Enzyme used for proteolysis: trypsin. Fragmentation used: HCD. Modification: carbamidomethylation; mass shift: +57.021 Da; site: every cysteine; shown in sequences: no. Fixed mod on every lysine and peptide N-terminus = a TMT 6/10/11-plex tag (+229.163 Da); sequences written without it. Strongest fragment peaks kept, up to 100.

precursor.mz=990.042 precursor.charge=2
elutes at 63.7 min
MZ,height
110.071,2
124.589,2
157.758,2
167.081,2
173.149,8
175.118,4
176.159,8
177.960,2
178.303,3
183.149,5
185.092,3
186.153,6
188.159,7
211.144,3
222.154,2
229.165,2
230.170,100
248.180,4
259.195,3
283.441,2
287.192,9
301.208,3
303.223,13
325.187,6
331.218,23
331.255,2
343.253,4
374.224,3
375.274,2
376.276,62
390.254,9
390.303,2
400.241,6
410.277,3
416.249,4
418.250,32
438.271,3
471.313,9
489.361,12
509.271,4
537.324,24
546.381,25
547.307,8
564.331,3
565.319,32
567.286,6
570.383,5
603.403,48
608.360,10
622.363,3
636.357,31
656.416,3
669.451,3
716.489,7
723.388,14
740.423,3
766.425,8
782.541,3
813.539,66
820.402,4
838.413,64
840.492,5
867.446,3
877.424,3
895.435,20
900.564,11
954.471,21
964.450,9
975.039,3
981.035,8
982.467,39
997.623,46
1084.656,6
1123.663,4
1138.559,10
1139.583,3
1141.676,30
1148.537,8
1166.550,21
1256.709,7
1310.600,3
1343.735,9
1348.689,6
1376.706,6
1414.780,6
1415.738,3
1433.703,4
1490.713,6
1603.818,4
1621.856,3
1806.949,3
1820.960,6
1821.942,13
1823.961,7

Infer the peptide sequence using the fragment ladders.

The precursor appears at m/z 990.042 with charge 2+; its neutral mass is 1978.069 Da.

Reading from the C-terminal end, the y series starts at water plus a proton (19.018):
y1 376.276: +357.258 = K(+229.16)
y2 489.361: +113.085 = L/I
y3 546.381: +57.020 = G
y4 603.403: +57.022 = G
y5 716.489: +113.086 = L/I
y6 813.539: +97.050 = P
y7 900.564: +87.025 = S
y8 997.623: +97.059 = P
y9 1084.656: +87.033 = S
y10 1141.676: +57.020 = G
y11 1256.709: +115.033 = D
y12 1343.735: +87.026 = S
y13 1414.780: +71.045 = A
Final y -> MH+: 564.30 = unidentified residues

b fragments, read from the N-terminus, starting with one proton (1.007):
b1 331.218: +330.211 = T with the terminal +229.16
b2 418.250: +87.032 = S
b3 565.319: +147.069 = F
b4 636.357: +71.038 = A
b5 723.388: +87.031 = S
b6 838.413: +115.025 = D
b7 895.435: +57.022 = G
b8 982.467: +87.032 = S
b10 1166.550: +184.083 = possibly P + S
b? 1433.703: +267.153 = unidentified residues
b? 1603.818: +170.115 = possibly A + V, or G + L/I
Difference between MH+ less water and the last b ion: 357.25 = K(+229.16)

The peptide comes out as TSFASDGSPSPLGGIK, calculated mass 1978.078 Da. These steps cannot tell L from I.

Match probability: 0.99
What each peak is: 376.276 (y(1) +K), 489.361 (y(2) +I), 546.381 (y(3) +G), 603.403 (y(4) +G), 716.489 (y(5) +L), 813.539 (y(6) +P), 900.564 (y(7) +S), 997.623 (y(8) +P), 1084.656 (y(9) +S), 1141.676 (y(10) +G), 1256.709 (y(11) +D), 1343.735 (y(12) +S), 1414.780 (y(13) +A), 331.218 (b(1) +T), 418.250 (b(2) +S), 565.319 (b(3) +F), 636.357 (b(4) +A), 723.388 (b(5) +S), 838.413 (b(6) +D), 895.435 (b(7) +G), 982.467 (b(8) +S), 1166.550 (b(10) +PS), 1433.703 (b(13) +PLG), 1603.818 (b(15) +GI), 1123.663 (y(10)-H2O), 400.241 (b(2)-H2O), 547.307 (b(3)-H2O), 820.402 (b(6)-H2O), 877.424 (b(7)-H2O), 964.450 (b(8)-H2O), 1148.537 (b(10)-H2O), 303.223 (a(1)), 390.254 (a(2)), 537.324 (a(3)), 608.360 (a(4)), 867.446 (a(7)), 954.471 (a(8)), 1138.559 (a(10)), 981.035 (parent-H2O 2+), 167.081 (internal-SP-H2O), 183.149 (internal-PL-CO), 185.092 (internal-SP), 211.144 (internal-PL), 325.187 (internal-PLGG), 438.271 (internal-PLGGI), 509.271 (internal-PSPLGG), 230.170 (tag ion)